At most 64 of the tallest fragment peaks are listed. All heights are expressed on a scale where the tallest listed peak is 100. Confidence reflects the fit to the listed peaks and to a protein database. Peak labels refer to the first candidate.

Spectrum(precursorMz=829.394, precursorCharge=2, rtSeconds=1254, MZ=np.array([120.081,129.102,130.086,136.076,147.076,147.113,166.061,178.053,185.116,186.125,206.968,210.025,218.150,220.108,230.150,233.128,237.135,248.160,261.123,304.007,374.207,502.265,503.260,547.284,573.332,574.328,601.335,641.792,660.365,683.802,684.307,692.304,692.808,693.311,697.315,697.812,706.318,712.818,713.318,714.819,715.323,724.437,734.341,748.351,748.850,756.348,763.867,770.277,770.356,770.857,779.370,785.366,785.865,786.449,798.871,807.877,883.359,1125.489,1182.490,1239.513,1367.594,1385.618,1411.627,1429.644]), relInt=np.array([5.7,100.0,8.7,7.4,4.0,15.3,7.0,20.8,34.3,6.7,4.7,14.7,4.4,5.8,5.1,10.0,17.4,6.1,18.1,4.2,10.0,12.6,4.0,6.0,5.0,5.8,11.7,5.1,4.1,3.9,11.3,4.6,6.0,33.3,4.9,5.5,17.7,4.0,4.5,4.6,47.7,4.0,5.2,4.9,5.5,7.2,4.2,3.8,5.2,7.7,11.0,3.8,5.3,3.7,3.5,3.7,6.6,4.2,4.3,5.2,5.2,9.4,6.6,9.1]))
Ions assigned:
* 147.113 = y1 +K
* 248.160 = y2 +T
* 547.284 = y6
* 660.365 = y7 +I
* 714.819 = y13 2+
* 230.150 = b2 +TK
* 129.102 = y1-H2O
* 130.086 = y1-NH3
* 770.356 = y14-NH3 2+
* 136.076 = imm Y
* 770.857 = y14-NH3 2+ iso1
Candidate: TKPYIQVDIGGGQTK with an iron(III) ion in place of three protons (+52.911 Da); the site is not settled
Assignment confidence: 0.40
Neutral mass: 1656.773 Da

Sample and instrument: Organism: Homo sapiens. Experimental condition: material: oocyte (single cell); time: metaphase II; treatment: in vivo maturation. Digestion enzyme: trypsin. Acquired on Q Exactive HF with HCD.